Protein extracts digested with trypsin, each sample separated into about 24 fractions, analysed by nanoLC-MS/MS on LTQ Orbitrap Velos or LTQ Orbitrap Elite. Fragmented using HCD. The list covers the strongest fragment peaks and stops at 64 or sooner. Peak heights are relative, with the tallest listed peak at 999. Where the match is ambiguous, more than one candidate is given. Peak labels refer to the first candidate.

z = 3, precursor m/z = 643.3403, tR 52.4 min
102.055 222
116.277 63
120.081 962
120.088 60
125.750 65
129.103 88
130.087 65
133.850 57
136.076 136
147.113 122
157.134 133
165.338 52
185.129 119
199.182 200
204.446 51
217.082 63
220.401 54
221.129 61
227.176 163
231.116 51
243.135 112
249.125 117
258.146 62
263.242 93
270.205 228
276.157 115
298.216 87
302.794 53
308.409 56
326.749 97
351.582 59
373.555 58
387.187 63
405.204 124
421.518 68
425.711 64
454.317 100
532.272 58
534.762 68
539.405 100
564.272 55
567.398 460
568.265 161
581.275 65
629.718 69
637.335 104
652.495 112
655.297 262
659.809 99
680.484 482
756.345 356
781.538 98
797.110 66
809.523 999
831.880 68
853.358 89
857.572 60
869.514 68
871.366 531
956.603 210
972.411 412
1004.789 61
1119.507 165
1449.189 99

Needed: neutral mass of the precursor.
Neutral mass = 3 × (m/z − 1.00728) = 1926.999 Da.

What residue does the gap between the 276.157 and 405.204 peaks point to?
The peaks are 129.047 apart, matching glutamate (E) with residue mass 129.043.

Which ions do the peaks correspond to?
imm E at 102.06 | imm F at 120.08 | y1-H2O at 129.10 | y1-NH3 at 130.09 | imm Y at 136.08 | y1 at 147.11 | a2 at 157.13 | b2 at 185.13 | internal LL-CO at 199.18 | internal TD at 217.08 | internal FT-CO at 221.13 | internal LL at 227.18 | internal FT-H2O at 231.12 | internal LE at 243.14 | internal FT at 249.13 | y2-H2O at 258.15 | y2 at 276.16 | y3-H2O at 387.19 | y3 at 405.20 | b4 at 454.32 | a5 at 539.41 | b5 at 567.40 | y4 at 568.27 | p-H2O+++ at 637.34 | y5 at 655.30 | b6 at 680.48 | y6 at 756.35 | a7 at 781.54 | b7 at 809.52 | y7-H2O at 853.36 | y7 at 871.37 | b8 at 956.60 | y8 at 972.41

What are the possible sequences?
AIRLLLEFTDTSYEEK
Est. probability: 0.99